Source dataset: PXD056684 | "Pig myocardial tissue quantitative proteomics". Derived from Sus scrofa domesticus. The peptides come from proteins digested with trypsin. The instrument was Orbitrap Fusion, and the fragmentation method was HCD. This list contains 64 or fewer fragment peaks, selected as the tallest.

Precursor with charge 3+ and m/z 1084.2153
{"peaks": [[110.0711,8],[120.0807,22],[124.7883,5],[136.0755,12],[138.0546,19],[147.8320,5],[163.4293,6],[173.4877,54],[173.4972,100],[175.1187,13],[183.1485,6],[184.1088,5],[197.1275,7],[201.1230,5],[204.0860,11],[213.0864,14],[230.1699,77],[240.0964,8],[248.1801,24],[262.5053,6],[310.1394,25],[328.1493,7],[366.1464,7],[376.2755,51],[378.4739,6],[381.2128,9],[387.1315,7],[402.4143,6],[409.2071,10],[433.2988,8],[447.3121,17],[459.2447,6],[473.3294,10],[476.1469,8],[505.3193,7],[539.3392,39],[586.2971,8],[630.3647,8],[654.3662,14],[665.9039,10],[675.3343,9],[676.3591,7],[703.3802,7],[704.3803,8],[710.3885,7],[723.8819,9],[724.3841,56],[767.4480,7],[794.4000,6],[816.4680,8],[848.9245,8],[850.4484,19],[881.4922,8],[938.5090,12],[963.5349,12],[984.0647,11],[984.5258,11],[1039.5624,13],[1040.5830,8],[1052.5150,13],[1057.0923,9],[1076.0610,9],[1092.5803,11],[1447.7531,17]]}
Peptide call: FSK(tmt)EEIEQM(ox)FAAFPPDVTGNLDYK(tmt)
Confidence in the match: 0.90
Modifications: a TMT 6/10/11-plex tag on K3, oxidation on M9 and a TMT 6/10/11-plex tag on K24; Error: -2.1 ppm; Share of listed intensity explained: 46%; Backbone bonds with an ion: 11 of 23; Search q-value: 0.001; Order not shown by the fragments: F1-E5, Q8-F13, P14-V17
Ion assignments: 120.0807 Imm-F, 136.0755 Imm-Y, 230.1699 intact tag, 310.1394 internal PPD, 366.1464 internal M(ox)FA, 376.2755 y1, 409.2071 internal PPDV, 539.3392 y2, 654.3662 y3, 675.3343 b9-H2O²⁺, 703.3802 internal SK(tmt)EE, 704.3803 b4-NH3, 724.3841 y11²⁺, 767.4480 y4, 850.4484 b5, 881.4922 y5, 938.5090 y6, 963.5349 b6, 1039.5624 y7, 1092.5803 b7, 1447.7531 y11